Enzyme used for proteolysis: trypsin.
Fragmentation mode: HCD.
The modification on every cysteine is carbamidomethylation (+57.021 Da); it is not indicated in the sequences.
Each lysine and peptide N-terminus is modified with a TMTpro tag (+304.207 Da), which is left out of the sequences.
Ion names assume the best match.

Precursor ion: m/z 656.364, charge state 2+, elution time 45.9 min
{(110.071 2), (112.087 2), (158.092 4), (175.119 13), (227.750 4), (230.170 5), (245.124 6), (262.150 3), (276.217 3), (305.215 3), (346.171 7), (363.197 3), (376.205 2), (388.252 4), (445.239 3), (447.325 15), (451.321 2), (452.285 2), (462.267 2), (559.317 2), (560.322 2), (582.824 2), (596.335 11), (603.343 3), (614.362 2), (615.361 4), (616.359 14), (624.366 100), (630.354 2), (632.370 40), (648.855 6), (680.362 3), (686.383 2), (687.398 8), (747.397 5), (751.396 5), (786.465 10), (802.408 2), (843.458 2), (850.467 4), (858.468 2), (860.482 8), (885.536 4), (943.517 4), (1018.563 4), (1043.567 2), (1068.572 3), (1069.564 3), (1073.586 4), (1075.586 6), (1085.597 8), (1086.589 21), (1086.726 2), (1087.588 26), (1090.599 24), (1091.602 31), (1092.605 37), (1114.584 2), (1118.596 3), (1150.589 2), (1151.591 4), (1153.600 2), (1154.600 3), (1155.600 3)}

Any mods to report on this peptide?
Yes; oxidation on M1.

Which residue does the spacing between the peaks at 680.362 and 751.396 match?
Taking the difference yields 71.034, in agreement with alanine (A), residue mass 71.037.

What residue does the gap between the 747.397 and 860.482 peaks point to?
Difference 113.085, in line with leucine or isoleucine (L/I) (residue mass 113.084).

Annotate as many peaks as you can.
112.087,immonium R-17
158.092,y1-17
175.119,y1
245.124,y2-17
262.150,y2
305.215,whole tag
346.171,y3-17
363.197,y3
445.239,y4-17
462.267,y4
614.362,y6-18
616.359,b3-64
624.366,p-64^2
632.370,y6
680.362,b3
687.398,b4-64
747.397,y7
751.396,b4
786.465,b5-64
843.458,y8-17
850.467,b5
860.482,y8
885.536,b6-64

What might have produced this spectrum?
- M[Oxidation]IDAVVTSR [99%]

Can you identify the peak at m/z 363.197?
m/z 363.197 = y3; the last 3 residues (TSR), charge 1+.

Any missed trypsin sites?
None.

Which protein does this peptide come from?
Protein PAT1 homolog 1 (PATL1, Q86TB9), residues 496 to 504.

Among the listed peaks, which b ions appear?
b3, b4 and b5.